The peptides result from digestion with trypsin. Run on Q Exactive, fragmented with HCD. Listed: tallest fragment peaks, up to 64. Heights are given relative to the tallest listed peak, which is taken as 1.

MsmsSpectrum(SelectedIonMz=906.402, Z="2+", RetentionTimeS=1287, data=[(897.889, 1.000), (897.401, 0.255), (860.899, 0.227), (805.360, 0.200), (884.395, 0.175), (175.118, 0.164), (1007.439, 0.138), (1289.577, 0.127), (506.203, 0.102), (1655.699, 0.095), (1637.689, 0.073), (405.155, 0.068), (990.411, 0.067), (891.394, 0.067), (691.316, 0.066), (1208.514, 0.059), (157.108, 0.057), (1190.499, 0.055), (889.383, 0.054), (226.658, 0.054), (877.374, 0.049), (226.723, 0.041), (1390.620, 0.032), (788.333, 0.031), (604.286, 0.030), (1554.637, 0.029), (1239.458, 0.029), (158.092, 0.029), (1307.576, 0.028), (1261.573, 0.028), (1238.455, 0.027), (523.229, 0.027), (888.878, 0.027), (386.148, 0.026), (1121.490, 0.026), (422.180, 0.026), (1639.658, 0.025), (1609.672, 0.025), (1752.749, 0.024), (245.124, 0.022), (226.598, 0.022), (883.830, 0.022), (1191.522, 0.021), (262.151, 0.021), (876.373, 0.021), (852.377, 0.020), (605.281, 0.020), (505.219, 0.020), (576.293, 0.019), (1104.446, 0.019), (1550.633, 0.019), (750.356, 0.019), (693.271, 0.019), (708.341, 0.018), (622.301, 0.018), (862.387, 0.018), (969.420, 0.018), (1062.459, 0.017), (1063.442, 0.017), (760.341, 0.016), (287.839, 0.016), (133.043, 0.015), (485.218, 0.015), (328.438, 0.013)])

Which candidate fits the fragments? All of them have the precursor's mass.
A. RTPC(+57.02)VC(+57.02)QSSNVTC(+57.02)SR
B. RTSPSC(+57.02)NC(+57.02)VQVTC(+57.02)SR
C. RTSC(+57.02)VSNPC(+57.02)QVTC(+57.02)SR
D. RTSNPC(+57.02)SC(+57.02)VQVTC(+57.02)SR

The answer is C, RTSC(+57.02)VSNPC(+57.02)QVTC(+57.02)SR.

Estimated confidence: secure
Ion assignments: prec-17(2+) (897.889), prec-18(2+) (897.401), b7 (805.360), b8-18 (884.395), y1 (175.118), y8 (1007.439), b11 (1289.577), y4-17 (506.203), y14 (1655.699), b14 (1637.689), y3-17 (405.155), y8-17 (990.411), b6 (691.316), y10 (1208.514), y1-18 (157.108), b10 (1190.499), b12 (1390.620), b7-17 (788.333), b5 (604.286), y13 (1554.637), y1-17 (158.092), y11 (1307.576), a11 (1261.573), y4 (523.229), internal-PC(+57.02)Q (386.148), y9 (1121.490), y3 (422.180), y2-17 (245.124), y2 (262.151), y5-17 (605.281), b4 (505.219), a5 (576.293), y9-17 (1104.446), b13 (1550.633), y6 (750.356), y5 (622.301), b9 (1062.459), immonium C(cam) (133.043), internal-PC(+57.02)QV (485.218)